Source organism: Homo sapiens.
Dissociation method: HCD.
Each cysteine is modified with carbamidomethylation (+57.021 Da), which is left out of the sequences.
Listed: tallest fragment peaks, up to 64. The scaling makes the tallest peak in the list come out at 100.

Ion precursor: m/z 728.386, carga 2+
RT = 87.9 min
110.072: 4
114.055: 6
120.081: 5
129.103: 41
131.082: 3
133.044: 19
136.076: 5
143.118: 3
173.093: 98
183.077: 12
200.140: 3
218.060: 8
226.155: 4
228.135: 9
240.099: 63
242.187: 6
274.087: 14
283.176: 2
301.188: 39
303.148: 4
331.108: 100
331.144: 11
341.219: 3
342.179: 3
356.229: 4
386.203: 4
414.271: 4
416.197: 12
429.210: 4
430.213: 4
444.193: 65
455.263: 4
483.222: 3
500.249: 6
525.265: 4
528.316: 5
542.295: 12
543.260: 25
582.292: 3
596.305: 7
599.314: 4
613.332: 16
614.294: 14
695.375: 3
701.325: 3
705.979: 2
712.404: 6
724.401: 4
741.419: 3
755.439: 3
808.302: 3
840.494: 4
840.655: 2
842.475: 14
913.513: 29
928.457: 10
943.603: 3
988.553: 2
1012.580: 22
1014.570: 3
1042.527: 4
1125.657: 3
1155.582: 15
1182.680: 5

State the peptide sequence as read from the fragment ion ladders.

Precursor neutral mass is 1454.757 Da (m/z 728.386, charge state 2+).

y-ion ladder, read starting at the C-terminus, from H2O plus a proton (19.018):
y2 173.093: +154.075 = a mass that would fit G + P
y3 301.188: +128.095 = K
y4 414.271: +113.083 = L/I
y5 528.316: +114.045 = N
y7 755.439: +227.123 = a mass that would fit A + R, or L/I + N, or Q + V
y8 842.475: +87.036 = S
y9 913.513: +71.038 = A
y10 1012.580: +99.067 = V
y11 1125.657: +113.077 = L/I
y12 1182.680: +57.023 = G
MH+ minus the last y ion: 273.08 = residues not identified by this step

b series | from N-terminus | start H+ (1.007):
b1 114.055: +113.048 = A with the terminal +42.01
b2 274.087: +160.032 = C(+57.02)
b3 331.108: +57.021 = G
b4 444.193: +113.085 = L/I
b5 543.260: +99.067 = V
b6 614.294: +71.034 = A
b7 701.325: +87.031 = S
b9 928.457: +227.132 = a mass that would fit A + R, or L/I + N, or Q + V
b11 1155.582: +227.125 = a mass that would fit A + R, or L/I + N, or Q + V
Spacing between the final b ion and MH+ minus water: 282.17 = residues not identified by this step

Result: (ac)-ACGLVAS[227.132]NLK[154.075], incomplete where a mass is shown. Any L could be I.

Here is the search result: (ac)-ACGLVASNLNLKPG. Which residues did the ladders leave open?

NL weighs 227.127, for the gap of 227.132.
PG weighs 154.074, for the gap of 154.075.
Peptide mass: 1454.755 Da (calculated).

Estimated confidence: secure
Fragment ions: 114.055 = b1, 133.044 = imm C(cam), 173.093 = y2, 200.140 = internal NL-CO, 218.060 = internal CG, 226.155 = internal KP, 228.135 = internal NL, 242.187 = internal LK, 274.087 = b2, 283.176 = y3-H2O, 301.188 = y3, 331.108 = b3, 331.144 = internal CGL, 341.219 = internal LNL, 342.179 = internal NLN, 356.229 = internal NLK, 386.203 = internal ASNL, 414.271 = y4, 416.197 = a4, 429.210 = internal SNLN, 430.213 = internal CGLV, 444.193 = b4, 455.263 = internal NLNL, 528.316 = y5, 543.260 = b5, 614.294 = b6, 701.325 = b7, 755.439 = y7, 842.475 = y8, 913.513 = y9, 928.457 = b9, 1012.580 = y10, 1125.657 = y11, 1155.582 = b11, 1182.680 = y12